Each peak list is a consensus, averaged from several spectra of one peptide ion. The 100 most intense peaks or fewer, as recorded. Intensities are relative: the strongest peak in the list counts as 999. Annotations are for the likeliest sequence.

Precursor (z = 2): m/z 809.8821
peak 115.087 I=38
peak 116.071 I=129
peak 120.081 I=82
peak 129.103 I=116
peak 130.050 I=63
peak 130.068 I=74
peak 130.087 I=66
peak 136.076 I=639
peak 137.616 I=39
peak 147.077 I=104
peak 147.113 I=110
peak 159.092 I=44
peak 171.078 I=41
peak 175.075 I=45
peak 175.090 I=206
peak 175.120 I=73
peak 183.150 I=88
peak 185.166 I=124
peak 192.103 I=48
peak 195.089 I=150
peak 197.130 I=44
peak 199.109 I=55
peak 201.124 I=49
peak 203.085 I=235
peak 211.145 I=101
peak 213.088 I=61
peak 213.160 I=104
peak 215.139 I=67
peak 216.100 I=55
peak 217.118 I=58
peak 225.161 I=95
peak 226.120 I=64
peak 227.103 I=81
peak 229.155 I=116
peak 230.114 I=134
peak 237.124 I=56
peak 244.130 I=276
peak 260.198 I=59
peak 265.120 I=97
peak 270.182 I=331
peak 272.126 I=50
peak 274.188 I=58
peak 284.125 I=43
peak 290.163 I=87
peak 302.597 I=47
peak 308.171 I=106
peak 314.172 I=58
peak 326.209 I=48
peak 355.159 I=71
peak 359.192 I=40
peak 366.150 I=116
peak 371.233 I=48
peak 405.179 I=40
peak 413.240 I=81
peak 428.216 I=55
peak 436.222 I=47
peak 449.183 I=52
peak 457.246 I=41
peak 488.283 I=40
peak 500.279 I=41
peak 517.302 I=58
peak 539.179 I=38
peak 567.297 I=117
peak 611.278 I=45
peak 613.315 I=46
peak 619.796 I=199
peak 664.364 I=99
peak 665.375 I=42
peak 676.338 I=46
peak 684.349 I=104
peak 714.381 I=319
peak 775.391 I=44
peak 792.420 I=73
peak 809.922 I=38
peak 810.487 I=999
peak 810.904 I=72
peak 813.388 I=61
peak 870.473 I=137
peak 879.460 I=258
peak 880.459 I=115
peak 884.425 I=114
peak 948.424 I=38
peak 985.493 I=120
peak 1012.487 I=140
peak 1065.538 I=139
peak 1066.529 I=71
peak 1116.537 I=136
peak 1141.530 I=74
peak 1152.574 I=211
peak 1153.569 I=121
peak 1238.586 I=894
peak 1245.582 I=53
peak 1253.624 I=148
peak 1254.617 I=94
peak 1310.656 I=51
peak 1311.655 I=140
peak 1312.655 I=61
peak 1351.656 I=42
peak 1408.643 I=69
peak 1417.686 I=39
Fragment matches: 147.113 y1 | 260.198 y2 | 517.302 y4 | 664.364 y5 | 792.420 y6 | 879.460 y7 | 1065.538 y8 | 1152.574 y9 | 1253.624 y10 | 203.085 b2 | 366.150 b3 | 129.103 y1-H2O | 130.087 y1-NH3 | 371.233 y3-H2O | 500.279 y4-NH3 | 775.391 y6-NH3 | 449.183 b4-H2O | 175.090 a2 | 405.179 FQE internal | 120.081 F immonium | 136.076 Y immonium | 159.092 W immonium | 665.375 y5 iso1 | 880.459 y7 iso1 | 1066.529 y8 iso1 | 1153.569 y9 iso1 | 1254.617 y10 iso1
ID: MAYTSWSQFQELK - 0.99
Chemical formula: C74H107N17O22S; Calculated monoisotopic mass: 1617.7497 Da; Explained intensity: 30%; Bonds covered: 10 of 12; Stretches of unproven order: M1-A2, Q10-E11

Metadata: This one is from Escherichia coli. Spectra were acquired by HCD fragmentation.